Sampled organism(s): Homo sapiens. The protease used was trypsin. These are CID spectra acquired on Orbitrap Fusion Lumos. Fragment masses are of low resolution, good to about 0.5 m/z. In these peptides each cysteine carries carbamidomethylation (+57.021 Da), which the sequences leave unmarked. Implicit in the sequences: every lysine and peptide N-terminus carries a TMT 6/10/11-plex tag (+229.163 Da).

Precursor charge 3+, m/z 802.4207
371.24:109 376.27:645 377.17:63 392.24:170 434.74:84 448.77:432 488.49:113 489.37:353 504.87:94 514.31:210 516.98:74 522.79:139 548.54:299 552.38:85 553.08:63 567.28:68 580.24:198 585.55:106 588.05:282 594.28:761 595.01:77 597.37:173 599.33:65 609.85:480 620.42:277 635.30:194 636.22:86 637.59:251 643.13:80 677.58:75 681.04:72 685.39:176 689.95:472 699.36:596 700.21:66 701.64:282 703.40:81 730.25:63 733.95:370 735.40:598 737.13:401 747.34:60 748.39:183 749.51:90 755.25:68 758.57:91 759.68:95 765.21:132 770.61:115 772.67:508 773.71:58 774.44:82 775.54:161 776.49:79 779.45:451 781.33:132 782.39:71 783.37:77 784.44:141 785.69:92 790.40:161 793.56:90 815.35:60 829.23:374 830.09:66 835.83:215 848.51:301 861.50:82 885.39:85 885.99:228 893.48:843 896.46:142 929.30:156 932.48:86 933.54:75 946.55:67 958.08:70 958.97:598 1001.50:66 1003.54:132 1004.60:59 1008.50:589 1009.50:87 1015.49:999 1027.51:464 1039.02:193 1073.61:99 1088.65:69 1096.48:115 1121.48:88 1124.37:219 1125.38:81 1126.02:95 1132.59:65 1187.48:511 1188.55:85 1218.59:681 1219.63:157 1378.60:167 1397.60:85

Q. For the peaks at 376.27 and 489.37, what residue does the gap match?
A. Observed 113.10, residue mass 113.08, matched to leucine or isoleucine (L/I).

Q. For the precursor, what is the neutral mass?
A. 2404.240 Da, the result of (m/z minus 1.00728) times 3.

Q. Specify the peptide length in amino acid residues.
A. Number of residues: 16.

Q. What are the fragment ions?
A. 376.27: y1, 377.17: y1 isotope, 392.24: b5^2+, 448.77: b6^2+, 489.37: y2, 504.87: y6^2+, 514.31: b7^2+, 567.28: b3, 594.28: b8^2+, 609.85: y8^2+, 620.42: y3, 643.13: b9^2+, 689.95: y9^2+, 699.36: b10^2+, 735.40: y4, 779.45: b11^2+, 783.37: b5, 835.83: b12^2+, 848.51: y5, 893.48: b13^2+, 896.46: b6, 958.97: b14^2+, 1008.50: y6, 1015.49: b15^2+, 1027.51: b7, 1121.48: y7, 1187.48: b8, 1188.55: b8 isotope, 1218.59: y8, 1219.63: y8 isotope, 1378.60: y9, 1397.60: b10

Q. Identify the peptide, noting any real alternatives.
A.
#1 SLHSELMCPICLDMLK: 99%

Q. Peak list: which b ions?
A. b3, b5, b6, b7, b8, b9, b10, b11, b12, b13, b14 and b15.

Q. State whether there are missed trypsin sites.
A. No missed sites.

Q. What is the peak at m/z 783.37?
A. Ion: b5. m/z: 783.37. Corresponds to the first 5 residues (SLHSE), charge 1+.